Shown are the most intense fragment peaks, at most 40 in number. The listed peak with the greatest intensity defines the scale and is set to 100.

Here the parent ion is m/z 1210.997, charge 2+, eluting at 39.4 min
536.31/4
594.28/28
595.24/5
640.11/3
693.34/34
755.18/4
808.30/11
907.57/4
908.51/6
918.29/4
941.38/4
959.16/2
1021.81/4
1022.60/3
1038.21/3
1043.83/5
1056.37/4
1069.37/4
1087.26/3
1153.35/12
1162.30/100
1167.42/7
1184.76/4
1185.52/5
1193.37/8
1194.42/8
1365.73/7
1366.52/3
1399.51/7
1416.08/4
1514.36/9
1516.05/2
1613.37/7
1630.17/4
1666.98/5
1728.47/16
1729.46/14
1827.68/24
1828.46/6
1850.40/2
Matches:
1) TFS[Phospho]HSDGEDEDVDVDVPGPAPR 45%
2) TFSHS[Phospho]DGEDEDVDVDVPGPAPR 30%
3) T[Phospho]FSHSDGEDEDVDVDVPGPAPR 20%
Localization is not certain.
Fragment annotation (best match):
y6	594.28
y6 13C	595.24
b5	640.11
y7	693.34
b6	755.18
y8	808.30
y9	907.57
b8	941.38
b9	1056.37
precursor-H3PO4²⁺	1162.30
b10-H2O	1167.42
b10	1185.52
y13	1365.73
b12	1399.51
b13	1514.36
b15	1728.47
b15 13C	1729.46
b16	1827.68

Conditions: Material from Mus musculus was analysed. Sample conditions: run type: fraction series; material: testis; extract: phosphopeptides, SCX-IMAC enrichment; fraction: 8. Proteolytic enzyme: trypsin. Run on LTQ Orbitrap, fragmented with CID. MS2 resolution: low (0.5 m/z tolerance).